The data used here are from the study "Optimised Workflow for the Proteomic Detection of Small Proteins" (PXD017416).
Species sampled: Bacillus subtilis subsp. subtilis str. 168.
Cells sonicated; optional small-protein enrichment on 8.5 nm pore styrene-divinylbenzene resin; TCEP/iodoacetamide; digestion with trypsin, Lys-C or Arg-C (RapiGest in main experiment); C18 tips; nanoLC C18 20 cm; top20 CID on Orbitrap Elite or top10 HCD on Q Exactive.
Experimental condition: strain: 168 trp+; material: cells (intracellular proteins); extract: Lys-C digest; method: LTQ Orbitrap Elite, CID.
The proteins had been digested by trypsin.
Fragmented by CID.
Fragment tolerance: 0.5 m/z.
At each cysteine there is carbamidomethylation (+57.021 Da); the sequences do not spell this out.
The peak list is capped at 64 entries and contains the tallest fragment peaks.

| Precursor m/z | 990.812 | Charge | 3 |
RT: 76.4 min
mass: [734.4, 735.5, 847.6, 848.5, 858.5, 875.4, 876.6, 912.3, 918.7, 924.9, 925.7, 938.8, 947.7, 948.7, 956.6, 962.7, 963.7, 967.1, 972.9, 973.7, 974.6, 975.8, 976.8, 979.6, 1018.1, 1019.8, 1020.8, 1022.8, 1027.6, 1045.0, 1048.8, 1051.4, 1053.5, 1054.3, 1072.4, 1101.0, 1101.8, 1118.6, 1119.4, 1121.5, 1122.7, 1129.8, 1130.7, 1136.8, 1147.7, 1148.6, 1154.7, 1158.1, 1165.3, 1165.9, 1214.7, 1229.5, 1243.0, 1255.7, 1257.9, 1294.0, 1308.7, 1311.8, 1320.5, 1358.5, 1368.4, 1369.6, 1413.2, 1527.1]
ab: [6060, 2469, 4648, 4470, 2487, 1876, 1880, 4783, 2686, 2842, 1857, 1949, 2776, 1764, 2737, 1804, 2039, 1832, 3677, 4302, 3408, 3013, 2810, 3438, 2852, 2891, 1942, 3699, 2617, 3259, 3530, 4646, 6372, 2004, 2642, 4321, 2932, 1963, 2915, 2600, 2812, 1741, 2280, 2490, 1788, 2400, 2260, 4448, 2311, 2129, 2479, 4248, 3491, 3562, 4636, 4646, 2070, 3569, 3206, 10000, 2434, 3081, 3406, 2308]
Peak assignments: 734.4: y6, 735.5: y6 isotope, 847.6: y7, 858.5: b9-NH3, 875.4: b9, 912.3: b17++, 918.7: y8, 924.9: y16++, 956.6: b10-H2O, 967.1: b18-H2O++, 1118.6: b21++, 1121.5: b11, 1130.7: y10-NH3, 1147.7: y10
Call: AFIN(deam)GNTGVVFGEWSEIQTAIEENQSK picked at isotope +1
Estimated probability: 0.90
Molecular formula: C131H197N33O46
Theoretical neutral mass: 2968.4090 Da
Explained intensity: 20%
Bond coverage: 6 of 26